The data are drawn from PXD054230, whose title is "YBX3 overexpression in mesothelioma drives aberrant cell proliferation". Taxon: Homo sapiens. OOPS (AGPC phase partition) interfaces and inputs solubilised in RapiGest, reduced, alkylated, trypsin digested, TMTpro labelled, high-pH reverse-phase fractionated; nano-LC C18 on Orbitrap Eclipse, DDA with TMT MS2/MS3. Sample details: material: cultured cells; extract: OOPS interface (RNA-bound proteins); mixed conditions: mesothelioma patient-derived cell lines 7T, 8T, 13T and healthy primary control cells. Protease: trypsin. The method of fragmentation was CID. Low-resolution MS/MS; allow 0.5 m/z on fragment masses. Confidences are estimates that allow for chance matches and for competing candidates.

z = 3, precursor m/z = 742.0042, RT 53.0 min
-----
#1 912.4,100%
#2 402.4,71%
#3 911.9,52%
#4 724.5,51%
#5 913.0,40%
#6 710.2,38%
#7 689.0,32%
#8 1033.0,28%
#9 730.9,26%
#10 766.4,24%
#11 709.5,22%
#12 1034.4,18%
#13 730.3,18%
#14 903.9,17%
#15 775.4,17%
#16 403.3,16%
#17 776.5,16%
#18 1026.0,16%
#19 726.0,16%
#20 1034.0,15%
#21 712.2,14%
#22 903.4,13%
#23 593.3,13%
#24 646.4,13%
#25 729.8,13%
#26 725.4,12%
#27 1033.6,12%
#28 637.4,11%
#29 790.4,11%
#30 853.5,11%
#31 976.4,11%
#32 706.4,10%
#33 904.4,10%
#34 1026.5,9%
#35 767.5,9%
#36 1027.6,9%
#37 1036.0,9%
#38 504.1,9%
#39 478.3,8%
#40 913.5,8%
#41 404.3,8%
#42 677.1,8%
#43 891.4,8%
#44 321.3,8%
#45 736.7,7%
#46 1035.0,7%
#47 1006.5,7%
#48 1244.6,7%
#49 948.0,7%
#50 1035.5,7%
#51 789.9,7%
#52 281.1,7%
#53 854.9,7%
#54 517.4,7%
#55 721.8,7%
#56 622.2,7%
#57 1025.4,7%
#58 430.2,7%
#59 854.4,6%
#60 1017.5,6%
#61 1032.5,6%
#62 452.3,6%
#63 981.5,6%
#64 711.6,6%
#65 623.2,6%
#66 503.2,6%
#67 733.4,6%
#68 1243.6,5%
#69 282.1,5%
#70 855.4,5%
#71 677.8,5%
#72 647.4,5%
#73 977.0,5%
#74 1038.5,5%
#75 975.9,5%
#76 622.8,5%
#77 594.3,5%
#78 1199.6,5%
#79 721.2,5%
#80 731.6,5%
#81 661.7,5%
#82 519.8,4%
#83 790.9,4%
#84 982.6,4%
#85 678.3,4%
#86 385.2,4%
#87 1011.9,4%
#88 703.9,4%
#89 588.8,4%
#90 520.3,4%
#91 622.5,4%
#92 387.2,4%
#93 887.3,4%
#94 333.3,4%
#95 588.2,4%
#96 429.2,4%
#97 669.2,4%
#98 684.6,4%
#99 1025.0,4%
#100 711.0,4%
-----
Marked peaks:
402.4: y4
517.4: y5
646.4: y6
775.4: y7
912.4: y8
1026.5: y9
1243.6: y11
622.5: y11^2
729.8: y13^2
452.3: b1
637.4: b3
766.4: b4
853.5: b5
981.5: b6
1038.5: b7
789.9: b11^2
911.9: b13^2
976.4: b15^2
1025.4: b16^2
385.2: y4-17
403.3: y4 M+1
647.4: y6 M+1
767.5: b4 M+1
982.6: b6 M+1
Peptide: [TMTpro]-FNAESQGC[Carbamidomethyl]NHEEDAGVR (confidence 0.99)
Mods: a TMTpro tag on the N-terminus and carbamidomethylation on C8
Molecular formula: C84[13C]7H139N27[15N]2O34S
Theoretical neutral mass: 2222.9935 Da
Mass error: -1.2 ppm
Explained intensity: 36%
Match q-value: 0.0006
Protein match: Lysyl oxidase homolog 2 (LOXL2, Q9Y4K0)
Neutral mass: 2222.991 Da
Stretches of unproven order: N2-A3, A14-G15